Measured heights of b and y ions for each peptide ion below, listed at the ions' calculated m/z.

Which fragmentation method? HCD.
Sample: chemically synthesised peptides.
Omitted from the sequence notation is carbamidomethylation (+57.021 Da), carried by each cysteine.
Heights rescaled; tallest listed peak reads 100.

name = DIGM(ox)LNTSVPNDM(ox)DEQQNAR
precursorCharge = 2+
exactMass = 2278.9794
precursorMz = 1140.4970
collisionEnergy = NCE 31
[175.119 6] "y1",
[229.118 2] "b2",
[246.156 4] "y2",
[286.140 14] "b3",
[360.199 4] "y3",
[433.175 21] "b4",
[488.258 6] "y4",
[546.259 8] "b5",
[616.316 9] "y5",
[660.302 5] "b6",
[667.276 6] "y11(2+)",
[745.359 14] "y6",
[761.350 6] "b7",
[860.386 4] "y7",
[947.450 2] "b9",
[1007.421 6] "y8",
[1122.448 3] "y9",
[1236.491 2] "y10",
[1333.544 100] "y11",
[1432.612 8] "y12",
[1519.644 7] "y13",
[1620.692 6] "y14",
[1734.735 5] "y15",
[1847.819 2] "y16"
END

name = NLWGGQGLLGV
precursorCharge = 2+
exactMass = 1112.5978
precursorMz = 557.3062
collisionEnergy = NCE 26
[118.086 20] "y1",
[175.108 100] "y2",
[228.134 32] "b2",
[288.192 37] "y3",
[414.214 19] "b3",
[713.337 23] "b7",
[826.421 59] "b8",
[939.505 23] "b9"
END

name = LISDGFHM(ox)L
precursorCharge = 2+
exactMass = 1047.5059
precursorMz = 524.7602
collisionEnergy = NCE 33
[132.102 4] "y1",
[227.175 31] "b2",
[279.137 9] "y2",
[314.207 2] "b3",
[416.196 37] "y3",
[563.265 4] "y4",
[620.286 25] "y5",
[735.313 11] "y6",
[822.345 100] "y7",
[917.419 1] "b8",
[935.429 10] "y8"
END

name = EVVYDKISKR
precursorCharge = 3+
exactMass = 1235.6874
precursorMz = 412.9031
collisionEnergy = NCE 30
[175.119 10] "y1",
[195.627 1] "y3(2+)",
[229.118 4] "b2",
[252.169 1] "y4(2+)",
[303.214 2] "y2",
[316.216 21] "y5(2+)",
[328.187 1] "b3",
[373.730 28] "y6(2+)",
[390.246 24] "y3",
[455.261 100] "y7(2+)",
[503.330 26] "y4",
[504.795 49] "y8(2+)",
[554.330 2] "y9(2+)",
[631.425 11] "y5",
[746.452 17] "y6",
[909.515 3] "y7"
END